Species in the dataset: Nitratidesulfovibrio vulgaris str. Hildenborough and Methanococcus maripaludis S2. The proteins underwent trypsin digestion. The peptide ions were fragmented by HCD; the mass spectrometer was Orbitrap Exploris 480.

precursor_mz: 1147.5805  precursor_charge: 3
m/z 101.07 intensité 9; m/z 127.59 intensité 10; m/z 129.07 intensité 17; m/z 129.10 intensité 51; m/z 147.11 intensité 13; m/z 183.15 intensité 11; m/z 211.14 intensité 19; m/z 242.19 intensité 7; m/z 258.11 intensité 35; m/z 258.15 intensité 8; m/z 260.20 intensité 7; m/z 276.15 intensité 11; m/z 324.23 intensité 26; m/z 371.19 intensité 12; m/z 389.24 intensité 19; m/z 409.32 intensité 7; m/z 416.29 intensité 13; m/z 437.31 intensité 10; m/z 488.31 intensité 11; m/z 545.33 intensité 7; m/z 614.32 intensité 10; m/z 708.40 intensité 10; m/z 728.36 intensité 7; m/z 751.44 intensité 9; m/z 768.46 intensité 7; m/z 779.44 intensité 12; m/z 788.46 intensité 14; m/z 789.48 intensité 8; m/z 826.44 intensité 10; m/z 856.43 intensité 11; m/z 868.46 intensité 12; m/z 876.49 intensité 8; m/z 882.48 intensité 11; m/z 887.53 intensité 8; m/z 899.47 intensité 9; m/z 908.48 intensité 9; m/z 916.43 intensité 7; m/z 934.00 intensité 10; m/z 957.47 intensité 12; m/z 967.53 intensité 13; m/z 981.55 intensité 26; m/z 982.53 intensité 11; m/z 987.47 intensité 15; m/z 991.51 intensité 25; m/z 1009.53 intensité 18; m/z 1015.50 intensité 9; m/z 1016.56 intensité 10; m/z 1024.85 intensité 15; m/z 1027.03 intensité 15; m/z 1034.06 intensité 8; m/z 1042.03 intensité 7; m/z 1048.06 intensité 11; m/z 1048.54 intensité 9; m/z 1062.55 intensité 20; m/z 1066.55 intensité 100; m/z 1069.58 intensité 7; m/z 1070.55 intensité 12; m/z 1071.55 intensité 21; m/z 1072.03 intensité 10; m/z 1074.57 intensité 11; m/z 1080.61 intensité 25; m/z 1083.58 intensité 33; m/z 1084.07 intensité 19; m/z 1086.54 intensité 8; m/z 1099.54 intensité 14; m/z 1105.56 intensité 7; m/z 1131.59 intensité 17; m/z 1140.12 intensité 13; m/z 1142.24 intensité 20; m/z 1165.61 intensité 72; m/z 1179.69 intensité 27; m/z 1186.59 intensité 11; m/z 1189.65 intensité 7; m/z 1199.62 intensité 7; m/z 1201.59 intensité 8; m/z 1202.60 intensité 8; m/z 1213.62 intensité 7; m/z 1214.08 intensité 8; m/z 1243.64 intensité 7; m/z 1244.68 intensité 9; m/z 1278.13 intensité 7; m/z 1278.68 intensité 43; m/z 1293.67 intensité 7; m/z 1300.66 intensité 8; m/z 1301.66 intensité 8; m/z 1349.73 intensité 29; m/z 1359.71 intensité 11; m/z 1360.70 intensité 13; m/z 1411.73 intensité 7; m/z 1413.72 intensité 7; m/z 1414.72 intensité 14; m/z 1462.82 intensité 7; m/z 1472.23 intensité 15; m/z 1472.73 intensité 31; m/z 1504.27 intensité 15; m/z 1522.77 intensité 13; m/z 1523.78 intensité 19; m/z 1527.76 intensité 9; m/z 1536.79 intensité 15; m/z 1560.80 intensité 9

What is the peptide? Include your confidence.
GAELKDNQTIMVIDDFKYDIDEVTAQVLEK
Certainty: confident
Alternative assignments: none

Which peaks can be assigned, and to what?
101.07 a2 | 129.07 b2 | 129.10 y1-H2O | 147.11 y1 | 258.11 b3 | 258.15 y2-H2O | 276.15 y2 | 371.19 b4 | 389.24 y3 | 488.31 y4 | 614.32 b6 | 728.36 b7 | 788.46 y7 | 856.43 b8 | 887.53 y8 | 899.47 y15++ | 957.47 b9 | 1016.56 y9 | 1070.55 b10 | 1131.59 y10 | 1201.59 b11 | 1244.68 y11 | 1300.66 b12 | 1301.66 b12 13C | 1359.71 y12 | 1360.70 y12 13C | 1522.77 y13 | 1523.78 y13 13C

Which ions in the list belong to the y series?
y1, y2, y3, y4, y7, y8, y9, y10, y11, y12, y13 and y15.

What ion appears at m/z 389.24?
m/z 389.24 = y3; the last 3 residues (LEK), charge 1+.

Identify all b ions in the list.
b2, b3, b4, b6, b7, b8, b9, b10, b11 and b12.